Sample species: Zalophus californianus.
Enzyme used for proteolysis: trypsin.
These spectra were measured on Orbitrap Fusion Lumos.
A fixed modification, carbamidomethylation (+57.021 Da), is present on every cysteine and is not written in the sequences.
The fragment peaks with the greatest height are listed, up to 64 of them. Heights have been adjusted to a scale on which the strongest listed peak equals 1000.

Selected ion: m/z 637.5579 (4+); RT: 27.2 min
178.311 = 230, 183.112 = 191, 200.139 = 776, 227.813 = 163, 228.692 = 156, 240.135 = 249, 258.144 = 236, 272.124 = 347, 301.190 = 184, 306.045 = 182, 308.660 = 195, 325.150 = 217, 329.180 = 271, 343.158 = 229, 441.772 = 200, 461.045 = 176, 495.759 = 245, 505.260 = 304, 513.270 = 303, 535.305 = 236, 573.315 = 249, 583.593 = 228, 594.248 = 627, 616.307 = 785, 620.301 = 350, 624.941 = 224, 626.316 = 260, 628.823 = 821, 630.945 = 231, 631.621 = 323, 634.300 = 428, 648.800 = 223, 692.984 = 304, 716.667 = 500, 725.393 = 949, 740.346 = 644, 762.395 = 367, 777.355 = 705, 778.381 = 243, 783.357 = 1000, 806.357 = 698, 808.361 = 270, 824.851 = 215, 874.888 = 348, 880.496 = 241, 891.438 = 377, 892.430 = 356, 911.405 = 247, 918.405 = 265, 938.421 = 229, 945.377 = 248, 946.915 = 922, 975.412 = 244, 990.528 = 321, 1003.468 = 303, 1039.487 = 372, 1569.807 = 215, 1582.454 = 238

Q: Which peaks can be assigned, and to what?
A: 505.260 y4+, 634.300 y5+, 762.395 y6+, 891.438 y7+, 495.759 y8++, 806.357 y14++, 874.888 y15++, 583.593 y15+++, 918.405 y16++, 946.915 y17++, 631.621 y17+++, 1003.468 y18++, 692.984 y19+++, 716.667 y20+++, 740.346 y21+++, 783.357 y22+++, 200.139 b2+, 329.180 b3+, 258.144 y2-H2O+, 183.112 b2-NH3+, 301.190 a3+, 272.124 int(EAA), 343.158 int(EAAA)

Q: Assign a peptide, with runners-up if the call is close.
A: {"AKEAAALGSHGSCSTEVEKETQEK": "confident, 99%"}

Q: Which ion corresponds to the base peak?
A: You are looking at y22+++ at m/z 783.357, which corresponds to the last 22 residues (EAAALGSHGSCSTEVEKETQEK), charge 3+.

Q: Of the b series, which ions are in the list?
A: b2 and b3.

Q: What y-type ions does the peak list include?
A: y4, y5, y6, y7, y8, y14, y15, y16, y17, y18, y19, y20, y21 and y22.